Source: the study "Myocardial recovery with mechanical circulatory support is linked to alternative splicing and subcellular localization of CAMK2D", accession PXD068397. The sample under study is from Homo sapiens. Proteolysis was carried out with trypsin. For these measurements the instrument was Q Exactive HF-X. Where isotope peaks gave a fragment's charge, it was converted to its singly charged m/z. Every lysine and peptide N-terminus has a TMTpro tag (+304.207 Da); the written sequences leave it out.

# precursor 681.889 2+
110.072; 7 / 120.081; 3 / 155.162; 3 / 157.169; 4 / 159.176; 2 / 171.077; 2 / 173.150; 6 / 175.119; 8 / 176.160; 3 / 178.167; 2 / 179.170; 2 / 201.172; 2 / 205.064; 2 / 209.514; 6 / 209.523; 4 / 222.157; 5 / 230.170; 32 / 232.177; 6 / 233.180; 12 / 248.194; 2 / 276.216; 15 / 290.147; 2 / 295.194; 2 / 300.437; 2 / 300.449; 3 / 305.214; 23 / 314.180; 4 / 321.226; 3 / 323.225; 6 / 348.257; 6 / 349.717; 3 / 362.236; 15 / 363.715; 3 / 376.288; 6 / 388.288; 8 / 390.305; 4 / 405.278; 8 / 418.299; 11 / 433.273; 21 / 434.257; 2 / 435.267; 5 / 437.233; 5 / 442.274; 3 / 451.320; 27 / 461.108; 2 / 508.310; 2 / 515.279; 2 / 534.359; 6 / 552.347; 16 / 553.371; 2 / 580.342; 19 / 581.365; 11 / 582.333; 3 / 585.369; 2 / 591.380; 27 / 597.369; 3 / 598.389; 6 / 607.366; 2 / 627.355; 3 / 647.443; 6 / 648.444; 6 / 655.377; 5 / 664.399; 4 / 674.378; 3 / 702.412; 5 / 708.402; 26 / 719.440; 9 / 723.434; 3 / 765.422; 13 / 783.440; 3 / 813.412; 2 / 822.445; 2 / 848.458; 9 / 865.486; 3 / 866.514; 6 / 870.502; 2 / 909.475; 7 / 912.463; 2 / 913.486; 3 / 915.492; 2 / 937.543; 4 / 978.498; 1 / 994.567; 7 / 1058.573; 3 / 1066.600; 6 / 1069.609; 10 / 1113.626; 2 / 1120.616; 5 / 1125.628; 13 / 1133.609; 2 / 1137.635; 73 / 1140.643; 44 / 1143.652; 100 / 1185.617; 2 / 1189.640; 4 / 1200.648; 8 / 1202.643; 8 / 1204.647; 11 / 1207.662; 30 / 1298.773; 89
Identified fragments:
120.081  imm(F)
305.214  cleaved tag
362.236  b1
405.278  a2
433.273  b2
451.320  y1
534.359  y2-CH4SO
552.347  a3
580.342  b3
591.380  y3-CH4SO
655.377  y3
708.402  b4
719.440  y4-CH4SO
765.422  b5
783.440  y4
848.458  b6-CH4SO
912.463  b6
913.486  y5-NH3
937.543  y6-CH4SO
Candidates:
* GAFQGM(+15.99)K - 99%
Chemical formula: C48[13C]14H101N11[15N]4O16S
Monoisotopic mass: 1361.7623 Da
Explained intensity: 25%
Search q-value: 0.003
From protein: Decorin (DCN, P07585)
Protein's organism: Homo sapiens
Neutral mass: 1361.763 Da
Termini: one end was not made by the enzyme
Order not fixed by the main ion series: none